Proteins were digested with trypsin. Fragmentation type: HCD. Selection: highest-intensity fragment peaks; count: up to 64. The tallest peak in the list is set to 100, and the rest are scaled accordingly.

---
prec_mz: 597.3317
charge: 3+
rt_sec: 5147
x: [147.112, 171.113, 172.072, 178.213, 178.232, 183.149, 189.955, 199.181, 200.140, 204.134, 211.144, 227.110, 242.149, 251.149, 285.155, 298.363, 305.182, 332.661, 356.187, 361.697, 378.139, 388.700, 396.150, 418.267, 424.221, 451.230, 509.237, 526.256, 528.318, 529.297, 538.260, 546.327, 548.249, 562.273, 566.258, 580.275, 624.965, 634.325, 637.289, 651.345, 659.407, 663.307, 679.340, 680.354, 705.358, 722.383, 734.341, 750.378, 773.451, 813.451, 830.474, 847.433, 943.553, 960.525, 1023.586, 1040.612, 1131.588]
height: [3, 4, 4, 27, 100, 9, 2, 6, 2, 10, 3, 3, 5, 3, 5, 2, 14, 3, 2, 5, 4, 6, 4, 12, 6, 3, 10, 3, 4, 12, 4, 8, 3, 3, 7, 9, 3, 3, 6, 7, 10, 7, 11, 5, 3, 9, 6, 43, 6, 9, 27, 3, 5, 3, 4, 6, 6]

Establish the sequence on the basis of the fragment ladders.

For precursor m/z 597.3317 and charge 3+: neutral mass 1788.973 Da.

y series, C-terminal residue first, counted from water plus a proton (19.018):
y1 147.112: +128.094 = K
y2 204.134: +57.022 = G
y3 305.182: +101.048 = T
y4 418.267: +113.085 = L/I
y5 546.327: +128.060 = Q
y6 659.407: +113.080 = L/I
y7 773.451: +114.044 = N
y8 830.474: +57.023 = G
y9 943.553: +113.079 = L/I
y10 1040.612: +97.059 = P
Last y -> MH+ (whole peptide): 749.37 = residues left unassigned

We read the b series from the N-terminus, starting from a proton (1.007):
b2 171.113: +170.106 = perhaps A + V, or G + L/I (order unknown)
b(n) 566.258: +395.145 = residues left unassigned
b(n) 679.340: +113.082 = L/I
b(n) 750.378: +71.038 = A
b(n) 847.433: +97.055 = P
b(n) 960.525: +113.092 = L/I
b(n) 1131.588: +171.063 = perhaps G + N (order unknown)

Together the steps give [170.106][395.145]LAPLGNLQLTGK, with each open stretch written as its mass. Any L could be I.

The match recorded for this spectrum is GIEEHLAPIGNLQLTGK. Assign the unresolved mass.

The gap of 170.106 is GI, calculated 170.106.
The gap of 395.145 is EEH, calculated 395.144.
The whole peptide comes to 1788.973 Da, against 1788.973 measured.

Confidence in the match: very strong
Assignments: 147.11 is y1, 171.11 is b2, 172.07 is int(GN), 183.15 is int(PI-28), 204.13 is y2, 211.14 is int(PI), 242.15 is int(LQ), 251.15 is int(HL), 285.16 is int(IGN), 305.18 is y3, 378.14 is int(EEH-18), 396.15 is int(EEH), 418.27 is y4, 424.22 is b8^2, 451.23 is int(EHLA), 509.24 is int(IEEH), 528.32 is y5-18, 529.30 is y5-17, 538.26 is a5, 546.33 is y5, 548.25 is b5-18, 566.26 is b5, 651.35 is a6, 659.41 is y6, 679.34 is b6, 722.38 is a7, 750.38 is b7, 773.45 is y7, 813.45 is y8-17, 830.47 is y8, 847.43 is b8, 943.55 is y9, 960.53 is b9, 1023.59 is y10-17, 1040.61 is y10, 1131.59 is b11